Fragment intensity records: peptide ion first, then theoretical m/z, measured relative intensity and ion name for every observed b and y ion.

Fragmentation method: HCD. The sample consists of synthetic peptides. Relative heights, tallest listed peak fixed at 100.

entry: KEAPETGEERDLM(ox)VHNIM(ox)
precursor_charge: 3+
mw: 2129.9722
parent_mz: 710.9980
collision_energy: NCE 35
peak_mz: [166.053, 258.145, 279.137, 329.182, 393.180, 486.219, 530.239, 555.277, 621.784, 629.308, 645.302, 656.325, 678.326, 713.346, 738.334, 751.843, 776.343, 788.858, 801.377, 842.389, 853.380, 869.907, 889.427, 901.906, 926.928, 937.425, 983.470, 1001.946]
intensity: [100.0, 27.8, 48.5, 68.9, 21.1, 2.5, 34.8, 5.9, 8.0, 7.5, 4.8, 6.8, 11.1, 3.1, 4.2, 26.8, 5.5, 8.0, 19.4, 7.1, 3.9, 31.7, 2.9, 14.5, 4.2, 11.5, 4.0, 4.6]
assignment: ["y1", "b2", "y2", "b3", "y3", "b9++", "y4", "b5", "b11++", "y5", "y10++", "b6", "b12++", "b7", "y12++", "b13++", "y6", "y13++", "b14++", "b8", "y14++", "b15++", "y7", "y15++", "b16++", "y16++", "b17++", "y17++"]

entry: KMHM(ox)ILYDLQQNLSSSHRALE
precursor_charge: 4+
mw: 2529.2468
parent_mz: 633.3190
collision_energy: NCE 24
peak_mz: [148.060, 261.145, 329.164, 385.706, 397.202, 400.206, 443.723, 467.238, 488.283, 494.927, 500.265, 511.251, 524.751, 533.269, 544.237, 548.946, 557.286, 581.293, 587.624, 621.315, 625.318, 645.323, 657.321, 685.345, 709.352, 712.374, 741.887, 757.711, 766.373, 770.405, 795.072, 799.400, 799.406, 801.391, 880.932, 886.438, 937.474, 1048.495]
intensity: [41.1, 5.9, 24.8, 76.9, 7.3, 5.1, 9.9, 40.5, 4.2, 6.9, 4.5, 6.6, 51.1, 7.4, 5.1, 5.6, 14.4, 34.0, 17.4, 46.9, 18.1, 29.1, 18.1, 54.0, 16.2, 12.9, 45.8, 6.1, 15.9, 15.3, 5.2, 83.0, 83.0, 21.3, 100.0, 27.2, 13.3, 9.9]
assignment: ["y1", "y2", "b5++", "b6++", "b3", "y7++", "y8++", "b7++", "y4", "y13+++", "y9++", "b12+++", "b8++", "y14+++", "b4", "b13+++", "y10++", "b9++", "y15+++", "y11++", "y16+++", "b10++", "b5", "y12++", "b11++", "y6", "y13++", "y19+++", "b12++", "b6", "b20+++", "y14++", "y7", "y20+++", "y15++", "y8", "y16++", "b8"]

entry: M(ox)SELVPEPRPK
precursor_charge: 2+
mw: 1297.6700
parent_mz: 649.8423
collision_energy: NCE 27
peak_mz: [147.113, 235.075, 244.166, 362.211, 364.117, 400.267, 411.745, 477.201, 497.319, 532.809, 576.270, 626.362, 673.323, 723.415, 802.365, 822.483, 935.567, 1055.519, 1064.610, 1151.642]
intensity: [0.3, 12.7, 1.4, 0.8, 17.5, 0.4, 0.3, 28.9, 15.8, 1.0, 19.6, 1.7, 0.2, 100.0, 1.3, 15.5, 9.3, 0.7, 3.4, 1.4]
assignment: ["y1", "b2", "y2", "y6++", "b3", "y3", "y7++", "b4", "y4", "y9++", "b5", "y5", "b6", "y6", "b7", "y7", "y8", "b9", "y9", "y10"]

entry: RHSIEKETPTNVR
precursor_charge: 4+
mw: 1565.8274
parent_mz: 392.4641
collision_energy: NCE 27
peak_mz: [147.587, 175.119, 191.103, 194.619, 245.143, 247.645, 274.187, 293.669, 294.167, 312.167, 327.842, 344.193, 360.193, 376.214, 381.199, 388.230, 393.875, 396.219, 425.230, 431.890, 440.735, 472.762, 489.278, 491.259, 494.283, 537.283, 539.786, 586.331, 590.309, 593.825, 623.326, 637.341, 647.331, 687.378, 751.421, 816.421, 880.464, 944.516, 981.511]
intensity: [17.8, 15.1, 10.9, 0.6, 1.2, 5.4, 24.0, 43.3, 42.4, 9.6, 13.6, 3.0, 17.2, 6.2, 26.2, 100.0, 4.2, 1.7, 0.6, 0.8, 18.1, 4.0, 60.3, 36.9, 12.0, 6.2, 2.7, 59.3, 2.9, 2.1, 20.8, 3.0, 1.0, 6.3, 2.6, 6.3, 1.0, 0.7, 0.9]
assignment: ["b2++", "y1", "b3++", "y3++", "y4++", "b4++", "y2", "y5++", "b2", "b5++", "b8+++", "y6++", "b9+++", "b6++", "b3", "y3", "b10+++", "y10+++", "y11+++", "b11+++", "b7++", "y8++", "y4", "b8++", "b4", "y9++", "b9++", "y5", "b10++", "y10++", "b5", "y11++", "b11++", "y6", "b6", "y7", "b7", "y8", "b8"]

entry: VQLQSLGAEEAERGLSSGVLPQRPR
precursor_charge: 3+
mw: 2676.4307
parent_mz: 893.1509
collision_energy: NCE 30
peak_mz: [228.134, 272.172, 327.196, 341.218, 469.277, 556.309, 633.867, 653.384, 711.918, 811.958, 876.479, 976.519, 1005.030, 1061.561, 1061.572, 1105.088, 1169.117, 1225.659]
intensity: [100.0, 10.0, 8.7, 23.9, 6.2, 5.9, 6.2, 15.3, 14.5, 11.4, 13.9, 15.0, 63.0, 25.9, 25.9, 58.1, 33.5, 50.5]
assignment: ["b2", "y2", "y5++", "b3", "b4", "b5", "y12++", "y5", "y13++", "y15++", "y16++", "y18++", "y19++", "b21++", "y20++", "y21++", "y22++", "y23++"]

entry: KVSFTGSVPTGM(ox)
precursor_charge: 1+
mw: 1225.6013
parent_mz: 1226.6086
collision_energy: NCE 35
peak_mz: [166.053, 223.075, 228.171, 315.203, 324.122, 421.175, 462.271, 520.244, 563.319, 620.340, 707.372, 765.345, 806.441, 903.493, 1004.541, 1061.563]
intensity: [4.2, 10.3, 3.7, 4.1, 8.0, 100.0, 6.7, 8.9, 7.1, 9.3, 28.0, 2.6, 90.0, 1.9, 3.2, 3.3]
assignment: ["y1", "y2", "b2", "b3", "y3", "y4", "b4", "y5", "b5", "b6", "b7", "y8", "b8", "b9", "b10", "b11"]

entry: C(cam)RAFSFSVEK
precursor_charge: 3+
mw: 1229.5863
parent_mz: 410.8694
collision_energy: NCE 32
peak_mz: [147.113, 159.073, 194.592, 231.632, 276.155, 305.166, 311.642, 317.139, 375.224, 385.176, 388.176, 462.256, 535.245, 609.324, 622.277, 696.356, 769.345, 856.377]
intensity: [68.4, 4.8, 6.7, 2.2, 61.0, 3.6, 5.1, 34.7, 31.1, 6.0, 62.0, 100.0, 56.2, 25.4, 64.8, 13.8, 8.3, 2.3]
assignment: ["y1", "b2++", "b3++", "y4++", "y2", "y5++", "b5++", "b2", "y3", "b6++", "b3", "y4", "b4", "y5", "b5", "y6", "b6", "b7"]

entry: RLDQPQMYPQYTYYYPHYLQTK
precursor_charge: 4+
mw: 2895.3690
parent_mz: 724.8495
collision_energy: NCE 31
peak_mz: [147.113, 248.160, 305.669, 369.698, 376.219, 385.219, 395.216, 435.219, 443.743, 489.303, 513.278, 516.750, 525.274, 565.277, 606.806, 610.331, 622.302, 652.366, 676.656, 688.338, 738.389, 738.862, 789.425, 820.393, 869.430, 884.422, 886.478, 932.949, 1014.481, 1032.493, 1049.542, 1212.605, 1375.668, 1476.716, 1639.779]
intensity: [19.0, 11.2, 6.5, 25.1, 5.6, 26.4, 5.0, 11.9, 11.8, 10.9, 100.0, 10.7, 4.0, 4.4, 3.5, 7.0, 17.3, 15.6, 3.4, 7.7, 65.8, 4.1, 13.0, 13.4, 71.8, 8.3, 59.9, 24.5, 7.5, 35.2, 25.5, 17.4, 10.3, 8.4, 8.8]
assignment: ["y1", "y2", "b5++", "b6++", "y3", "b3", "y6++", "b7++", "y7++", "y4", "b4", "b8++", "y8++", "b9++", "y9++", "b5", "y14+++", "y5", "y15+++", "y10++", "b6", "y11++", "y6", "y12++", "b7", "y13++", "y7", "y14++", "y15++", "b8", "y8", "y9", "y10", "y11", "y12"]

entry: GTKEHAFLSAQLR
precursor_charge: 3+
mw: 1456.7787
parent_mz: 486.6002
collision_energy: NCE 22
peak_mz: [159.076, 175.119, 244.153, 277.140, 287.171, 287.669, 288.203, 312.659, 344.211, 386.193, 416.262, 417.745, 442.735, 453.264, 486.251, 521.769, 553.273, 574.331, 585.799, 586.315, 624.310, 642.341, 650.362, 687.415, 771.378, 834.483, 884.462, 905.520]
intensity: [8.7, 2.3, 1.5, 9.6, 0.8, 5.7, 3.4, 27.0, 7.8, 45.9, 10.5, 7.3, 54.5, 2.8, 32.1, 6.2, 14.8, 100.0, 3.2, 7.5, 14.2, 2.0, 19.9, 46.4, 10.3, 17.2, 3.8, 2.4]
assignment: ["b2", "y1", "y4++", "b5++", "b3", "y5++", "y2", "b6++", "y6++", "b7++", "y3", "y7++", "b8++", "y8++", "b9++", "b10++", "b5", "y5", "b11++", "y10++", "b6", "b12++", "y11++", "y6", "b7", "y7", "b8", "y8"]

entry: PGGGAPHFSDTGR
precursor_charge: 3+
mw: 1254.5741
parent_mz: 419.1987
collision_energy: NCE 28
peak_mz: [155.081, 175.119, 287.640, 333.188, 340.162, 361.174, 410.191, 437.214, 448.215, 458.717, 522.747, 535.247, 551.257, 574.273, 579.768, 682.315, 819.374, 916.427]
intensity: [11.6, 9.2, 32.6, 27.0, 19.3, 6.1, 11.6, 21.8, 6.9, 42.6, 4.4, 33.6, 27.2, 4.4, 100.0, 52.5, 11.4, 15.6]
assignment: ["b2", "y1", "b7++", "y3", "b5", "b8++", "y7++", "b6", "y4", "y8++", "y10++", "y5", "y11++", "b7", "y12++", "y6", "y7", "y8"]

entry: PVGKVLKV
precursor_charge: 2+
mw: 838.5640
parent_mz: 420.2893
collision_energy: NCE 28
peak_mz: [118.086, 197.128, 246.181, 254.150, 297.702, 322.229, 359.265, 361.750, 371.763, 382.245, 458.334, 481.313, 586.429, 594.397, 643.450, 722.492, 742.519]
intensity: [6.0, 33.6, 18.9, 4.5, 0.9, 2.3, 10.7, 54.6, 6.2, 10.1, 7.2, 11.3, 3.8, 20.9, 100.0, 2.8, 49.2]
assignment: ["y1", "b2", "y2", "b3", "b6++", "y6++", "y3", "b7++", "y7++", "b4", "y4", "b5", "y5", "b6", "y6", "b7", "y7"]